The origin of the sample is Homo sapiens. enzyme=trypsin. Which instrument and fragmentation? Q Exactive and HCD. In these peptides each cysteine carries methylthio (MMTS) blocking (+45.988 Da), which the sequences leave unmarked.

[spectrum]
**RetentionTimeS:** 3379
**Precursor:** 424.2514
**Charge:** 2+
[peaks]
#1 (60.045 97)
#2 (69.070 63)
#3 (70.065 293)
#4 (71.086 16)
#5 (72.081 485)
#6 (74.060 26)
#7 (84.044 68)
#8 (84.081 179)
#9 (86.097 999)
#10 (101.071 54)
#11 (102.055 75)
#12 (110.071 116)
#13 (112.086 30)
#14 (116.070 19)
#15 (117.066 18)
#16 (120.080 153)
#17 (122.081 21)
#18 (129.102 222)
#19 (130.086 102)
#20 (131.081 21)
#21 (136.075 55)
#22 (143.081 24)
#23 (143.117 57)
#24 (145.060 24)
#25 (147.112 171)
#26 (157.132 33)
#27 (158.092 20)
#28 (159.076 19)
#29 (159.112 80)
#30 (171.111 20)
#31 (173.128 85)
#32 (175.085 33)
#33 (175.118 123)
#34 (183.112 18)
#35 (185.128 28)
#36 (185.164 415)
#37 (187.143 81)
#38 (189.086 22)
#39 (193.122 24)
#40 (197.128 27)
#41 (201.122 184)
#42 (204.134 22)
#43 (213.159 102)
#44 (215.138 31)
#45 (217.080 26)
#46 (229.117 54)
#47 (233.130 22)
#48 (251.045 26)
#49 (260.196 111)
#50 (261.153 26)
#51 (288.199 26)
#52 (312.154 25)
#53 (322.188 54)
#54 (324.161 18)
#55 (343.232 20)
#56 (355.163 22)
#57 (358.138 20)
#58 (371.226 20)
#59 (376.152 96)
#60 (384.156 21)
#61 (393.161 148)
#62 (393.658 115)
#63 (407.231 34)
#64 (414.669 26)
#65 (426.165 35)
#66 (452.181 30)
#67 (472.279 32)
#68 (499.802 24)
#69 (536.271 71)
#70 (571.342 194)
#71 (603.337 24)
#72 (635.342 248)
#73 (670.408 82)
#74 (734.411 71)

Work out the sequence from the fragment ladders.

The precursor, m/z 424.2514 with charge state 2+, has neutral mass 846.488 Da.

y-ion series, C-terminus onward, starting at 19.018 (water plus a proton):
y1 147.112: +128.094 = K
y2 260.196: +113.084 = L/I
y3 407.231: +147.035 = M(+15.99)
y4 536.271: +129.040 = E
y5 635.342: +99.071 = V
y6 734.411: +99.069 = V
The whole peptide (MH+) lies 113.08 above the last y ion, matching L/I

The peptide matched here is IVVEM(+15.99)IK; its mass is calculated as 846.488 Da. Caveat: nothing in these steps tells L from I.

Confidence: confident
Assignments: imm. L/I at 86.10, imm. V at 72.08, a2 at 185.16, y5 at 635.34, y1-H2O at 129.10, y5-CH4SO at 571.34, VE-CO internal at 201.12, imm. K-NH3 at 84.08, y1 at 147.11, y2 at 260.20, b2 at 213.16, y1-NH3 at 130.09, VEM(+15.99) internal at 376.15, y6-CH4SO at 670.41, imm. E at 102.06, y4 at 536.27, y6 at 734.41, imm. E-H2O at 84.04, VE internal at 229.12, y3 at 407.23, y3-CH4SO at 343.23